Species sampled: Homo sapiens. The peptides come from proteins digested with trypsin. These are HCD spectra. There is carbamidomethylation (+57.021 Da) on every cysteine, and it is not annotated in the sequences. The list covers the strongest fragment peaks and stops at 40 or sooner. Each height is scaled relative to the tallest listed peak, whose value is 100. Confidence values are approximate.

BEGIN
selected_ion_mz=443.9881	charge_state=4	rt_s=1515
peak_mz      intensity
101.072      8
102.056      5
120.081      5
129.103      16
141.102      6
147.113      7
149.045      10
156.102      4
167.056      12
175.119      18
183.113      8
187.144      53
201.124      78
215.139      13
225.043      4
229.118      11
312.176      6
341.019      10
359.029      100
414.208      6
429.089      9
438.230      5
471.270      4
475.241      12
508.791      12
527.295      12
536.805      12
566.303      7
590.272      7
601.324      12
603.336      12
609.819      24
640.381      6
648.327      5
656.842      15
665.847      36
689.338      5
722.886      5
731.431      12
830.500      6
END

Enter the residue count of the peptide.
Its length is 14 residues.

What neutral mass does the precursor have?
It comes to 1771.923 Da, via (m/z − 1.00728) × 4.

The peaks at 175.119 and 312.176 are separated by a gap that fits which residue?
With a residue mass of 137.059, histidine (H) matches the gap of 137.057.

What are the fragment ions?
y1 = 175.119, y2 = 312.176, y3 = 475.241, y4 = 603.336, y5 = 731.431, y6 = 830.500, y8++ = 536.805, y9++ = 601.324, y10++ = 665.847, b2 = 229.118, y7-NH3++ = 471.270, y10-H2O++ = 656.842, a2 = 201.124, imm. Q = 101.072, imm. E = 102.056

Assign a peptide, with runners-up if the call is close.
DLTLEENQVKKYHR
How sure: 99%

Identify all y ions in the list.
y1, y2, y3, y4, y5, y6, y8, y9 and y10.

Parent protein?
Structural maintenance of chromosomes protein 1A (SMC1A, Q14683), residues 364 to 377.